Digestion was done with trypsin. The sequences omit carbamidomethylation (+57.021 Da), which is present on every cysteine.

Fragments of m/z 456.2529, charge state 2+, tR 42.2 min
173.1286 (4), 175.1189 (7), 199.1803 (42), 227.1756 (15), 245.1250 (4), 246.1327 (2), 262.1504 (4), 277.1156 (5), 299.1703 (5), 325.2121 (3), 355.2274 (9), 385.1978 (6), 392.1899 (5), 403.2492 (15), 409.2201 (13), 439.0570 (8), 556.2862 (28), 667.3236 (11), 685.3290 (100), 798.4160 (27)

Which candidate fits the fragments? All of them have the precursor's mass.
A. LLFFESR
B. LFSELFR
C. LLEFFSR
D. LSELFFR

C = LLEFFSR. Looking at matched b and y ions, we get 5 for A, 2 for B, 7 for C and 2 for D.

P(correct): 99%
Matched peaks:
* 175.1189 = y1
* 199.1803 = a2
* 227.1756 = b2
* 245.1250 = y2-NH3
* 262.1504 = y2
* 277.1156 = internal-EF
* 392.1899 = y3-NH3
* 409.2201 = y3
* 556.2862 = y4
* 667.3236 = y5-H2O
* 685.3290 = y5
* 798.4160 = y6